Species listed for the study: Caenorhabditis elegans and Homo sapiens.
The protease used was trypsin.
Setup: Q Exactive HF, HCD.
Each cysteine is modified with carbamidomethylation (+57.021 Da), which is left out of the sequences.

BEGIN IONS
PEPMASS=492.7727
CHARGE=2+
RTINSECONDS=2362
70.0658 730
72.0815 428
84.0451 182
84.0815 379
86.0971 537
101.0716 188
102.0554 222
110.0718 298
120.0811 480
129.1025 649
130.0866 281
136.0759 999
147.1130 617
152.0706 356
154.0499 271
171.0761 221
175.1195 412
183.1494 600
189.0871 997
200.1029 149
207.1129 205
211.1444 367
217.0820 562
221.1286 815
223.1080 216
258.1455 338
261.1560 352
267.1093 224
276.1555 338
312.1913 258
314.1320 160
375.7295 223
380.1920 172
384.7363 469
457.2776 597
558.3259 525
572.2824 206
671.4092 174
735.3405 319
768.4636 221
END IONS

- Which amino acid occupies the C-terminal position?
  K = lysine.

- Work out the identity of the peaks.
  70.0658: imm P, 72.0815: imm V, 84.0451: imm E-H2O, 84.0815: imm K-NH3, 86.0971: imm L/I, 102.0554: imm E, 129.1025: y1-H2O, 130.0866: y1-NH3, 147.1130: y1, 183.1494: int(PL-CO), 189.0871: a2, 211.1444: int(PL), 217.0820: b2, 261.1560: y2, 312.1913: int(PLT), 314.1320: b3, 375.7295: y7-H2O++, 384.7363: y7++, 457.2776: y4, 558.3259: y5, 671.4092: y6, 768.4636: y7

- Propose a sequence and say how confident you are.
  {"SEPLTPVNK": "firm, 99%"}